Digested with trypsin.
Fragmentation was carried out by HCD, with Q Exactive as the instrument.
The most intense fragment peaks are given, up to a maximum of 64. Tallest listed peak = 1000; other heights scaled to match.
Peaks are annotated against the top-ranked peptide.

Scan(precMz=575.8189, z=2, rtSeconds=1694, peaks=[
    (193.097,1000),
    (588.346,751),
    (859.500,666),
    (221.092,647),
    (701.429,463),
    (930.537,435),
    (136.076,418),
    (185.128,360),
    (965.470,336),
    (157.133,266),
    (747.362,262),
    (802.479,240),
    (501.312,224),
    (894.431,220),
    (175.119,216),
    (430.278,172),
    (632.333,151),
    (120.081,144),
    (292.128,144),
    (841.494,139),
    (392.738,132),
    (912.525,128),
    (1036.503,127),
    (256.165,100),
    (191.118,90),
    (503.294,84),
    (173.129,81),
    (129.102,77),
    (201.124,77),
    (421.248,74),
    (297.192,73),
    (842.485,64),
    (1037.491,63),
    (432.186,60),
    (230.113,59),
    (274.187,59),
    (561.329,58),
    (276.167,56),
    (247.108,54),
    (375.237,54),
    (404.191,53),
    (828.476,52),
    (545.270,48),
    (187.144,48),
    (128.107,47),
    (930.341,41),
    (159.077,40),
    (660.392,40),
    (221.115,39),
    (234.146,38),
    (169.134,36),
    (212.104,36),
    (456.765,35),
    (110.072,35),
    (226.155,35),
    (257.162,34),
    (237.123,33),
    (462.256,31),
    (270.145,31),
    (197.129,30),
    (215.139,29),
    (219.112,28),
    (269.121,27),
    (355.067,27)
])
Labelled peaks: {"175.119": "y1 +R", "274.187": "y2 +V", "430.278": "y4 +GV", "501.312": "y5 +A", "588.346": "y6 +S", "701.429": "y7 +L", "802.479": "y8 +T", "859.500": "y9 +G", "930.537": "y10 +A", "221.092": "b2 +GY", "292.128": "b3 +A", "257.162": "y2-NH3", "392.738": "y8-H2O^2", "841.494": "y9-H2O", "421.248": "y9-H2O^2", "912.525": "y10-H2O", "456.765": "y10-H2O^2", "432.186": "b5-H2O", "545.270": "b6-H2O", "193.097": "a2", "159.077": "internal-GT", "173.129": "internal-LS-CO", "187.144": "internal-TL-CO", "197.129": "internal-TL-H2O", "201.124": "internal-LS", "212.104": "internal-AGT-H2O", "215.139": "internal-TL", "230.113": "internal-AGT", "256.165": "internal-GVV", "136.076": "imm Y"}
Match: GYAGTLSAGVVR, probability 99%
Calculated monoisotopic mass: 1149.6142 Da; Bond coverage: 9 of 11; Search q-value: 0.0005; Measured neutral mass: 1149.623 Da; Order not shown by the fragments: G1-Y2, G9-V10